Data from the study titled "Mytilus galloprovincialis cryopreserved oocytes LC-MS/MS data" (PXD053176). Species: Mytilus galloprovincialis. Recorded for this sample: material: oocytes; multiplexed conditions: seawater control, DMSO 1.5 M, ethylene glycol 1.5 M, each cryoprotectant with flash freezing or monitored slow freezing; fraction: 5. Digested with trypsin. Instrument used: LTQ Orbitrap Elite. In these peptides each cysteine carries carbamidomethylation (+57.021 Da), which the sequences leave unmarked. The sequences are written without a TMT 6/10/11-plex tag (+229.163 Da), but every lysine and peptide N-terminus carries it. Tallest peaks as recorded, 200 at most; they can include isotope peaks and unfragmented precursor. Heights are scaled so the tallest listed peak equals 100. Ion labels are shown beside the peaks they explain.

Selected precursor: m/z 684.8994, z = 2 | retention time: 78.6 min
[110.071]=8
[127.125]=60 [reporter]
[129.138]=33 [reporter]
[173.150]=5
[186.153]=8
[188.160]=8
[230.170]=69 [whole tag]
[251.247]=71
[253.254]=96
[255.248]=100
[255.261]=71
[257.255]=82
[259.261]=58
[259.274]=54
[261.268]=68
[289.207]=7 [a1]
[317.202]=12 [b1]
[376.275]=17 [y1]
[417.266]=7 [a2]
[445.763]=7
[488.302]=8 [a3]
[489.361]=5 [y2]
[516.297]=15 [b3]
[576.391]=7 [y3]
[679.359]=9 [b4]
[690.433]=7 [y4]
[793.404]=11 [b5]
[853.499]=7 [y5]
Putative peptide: SQAYNSLK, 90%
Monoisotopic mass: 1367.7815 Da; Share of listed intensity explained: 30%; Bond coverage: 6 of 7; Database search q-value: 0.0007; Species: Mytilus galloprovincialis; Measured neutral mass: 1367.784 Da; Order not fixed by the main ion series: Q2-A3